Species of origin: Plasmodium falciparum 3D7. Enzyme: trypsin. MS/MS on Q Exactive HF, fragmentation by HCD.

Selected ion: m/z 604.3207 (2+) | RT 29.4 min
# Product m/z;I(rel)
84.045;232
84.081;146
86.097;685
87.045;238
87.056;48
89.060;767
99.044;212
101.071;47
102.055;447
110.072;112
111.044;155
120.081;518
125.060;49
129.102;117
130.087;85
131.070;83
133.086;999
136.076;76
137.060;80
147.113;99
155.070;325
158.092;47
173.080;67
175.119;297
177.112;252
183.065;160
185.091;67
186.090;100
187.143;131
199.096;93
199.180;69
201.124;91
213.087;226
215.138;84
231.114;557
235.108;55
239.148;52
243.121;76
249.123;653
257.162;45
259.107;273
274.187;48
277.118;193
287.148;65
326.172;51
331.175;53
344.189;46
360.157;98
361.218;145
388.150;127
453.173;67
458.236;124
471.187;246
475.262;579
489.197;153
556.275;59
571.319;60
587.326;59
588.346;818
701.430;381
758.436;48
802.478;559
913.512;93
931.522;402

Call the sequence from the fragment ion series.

The precursor ion (m/z 604.3207, charge 2+) has a neutral mass of 1206.627 Da.

y ions: C-terminus first, starting mass water plus a proton (19.018):
y1 175.119: +156.101 = R
y2 274.187: +99.068 = V
y3 361.218: +87.031 = S
y4 475.262: +114.044 = N
y5 588.346: +113.084 = L/I
y6 701.430: +113.084 = L/I
y7 802.478: +101.048 = T
y8 931.522: +129.044 = E
From: last y ion; to: whole peptide (MH+); difference: 276.11 = a mass that would fit E + F

Combined: (276.11 Da)ETLLNSVR. These steps give only the mass of each gap. Mass does not tell L from I, so L stands for either.

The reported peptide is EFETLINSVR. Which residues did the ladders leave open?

EF weighs 276.111, for the gap of 276.11.
Its calculated mass is 1206.624 Da, and the precursor gives 1206.627.

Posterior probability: 0.99
Assigned peaks: 84.05 immonium E-H2O, 86.10 immonium L/I, 87.06 immonium N, 102.06 a1, 120.08 immonium F, 158.09 y1-NH3, 175.12 y1, 187.14 internal TL-CO, 215.14 internal TL, 249.12 a2, 257.16 y2-NH3, 259.11 b2-H2O, 274.19 y2, 277.12 b2, 344.19 y3-NH3, 361.22 y3, 388.15 b3-H2O, 458.24 y4-NH3, 475.26 y4, 489.20 b4-H2O, 571.32 y5-NH3, 588.35 y5, 701.43 y6, 802.48 y7, 913.51 y8-H2O, 931.52 y8